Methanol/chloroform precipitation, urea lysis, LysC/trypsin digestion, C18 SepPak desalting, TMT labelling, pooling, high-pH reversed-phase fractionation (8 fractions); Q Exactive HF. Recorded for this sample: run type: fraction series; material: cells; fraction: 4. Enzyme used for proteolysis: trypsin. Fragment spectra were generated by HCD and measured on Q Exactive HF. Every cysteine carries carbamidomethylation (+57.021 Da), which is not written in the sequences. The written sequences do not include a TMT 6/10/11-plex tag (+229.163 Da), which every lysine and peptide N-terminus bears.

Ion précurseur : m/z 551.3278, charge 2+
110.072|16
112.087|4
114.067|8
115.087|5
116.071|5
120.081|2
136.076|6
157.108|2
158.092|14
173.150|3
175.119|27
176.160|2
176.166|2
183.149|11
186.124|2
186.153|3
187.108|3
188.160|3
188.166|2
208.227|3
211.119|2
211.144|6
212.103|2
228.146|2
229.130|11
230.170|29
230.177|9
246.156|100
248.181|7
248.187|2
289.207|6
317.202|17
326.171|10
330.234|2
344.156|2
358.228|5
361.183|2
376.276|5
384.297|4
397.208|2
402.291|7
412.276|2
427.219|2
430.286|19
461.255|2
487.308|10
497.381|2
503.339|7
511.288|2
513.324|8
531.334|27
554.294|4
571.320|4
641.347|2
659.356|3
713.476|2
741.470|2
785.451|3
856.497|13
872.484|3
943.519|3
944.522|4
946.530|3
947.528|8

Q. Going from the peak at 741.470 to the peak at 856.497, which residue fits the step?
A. They sit 115.027 apart, and that matches aspartate (D) (residue mass 115.027).

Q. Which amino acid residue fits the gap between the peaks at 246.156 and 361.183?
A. The gap equals 115.027 and corresponds to aspartate (D), which has a residue mass of 115.027.

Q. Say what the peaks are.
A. imm R-NH3 (112.087), y1-H2O (157.108), y1-NH3 (158.092), y1 (175.119), PL-CO internal (183.149), PL internal (211.144), y2-H2O (228.146), y2-NH3 (229.130), tag ion (230.170), y2 (246.156), a1 (289.207), b1 (317.202), PLD internal (326.171), y3-NH3 (344.156), y3 (361.183), PLDA internal (397.208), a2 (402.291), b2-H2O (412.276), TPLD internal (427.219), b2 (430.286), a3 (503.339), b3-H2O (513.324), b3 (531.334), y5-NH3 (554.294), y5 (571.320), a5 (713.476), b5 (741.470), y7 (785.451), b6 (856.497)

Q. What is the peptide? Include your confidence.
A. SLTPLDAR (confidence 0.99)

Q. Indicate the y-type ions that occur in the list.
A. y1, y2, y3, y5 and y7.

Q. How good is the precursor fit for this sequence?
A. The mass error is +1.6 ppm, as the calculated m/z is 551.3269.

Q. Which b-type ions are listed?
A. b1, b2, b3, b5 and b6.

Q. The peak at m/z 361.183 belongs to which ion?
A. The peak at m/z 361.183 is assigned to y3, which represents the last 3 residues (DAR), charge 1+.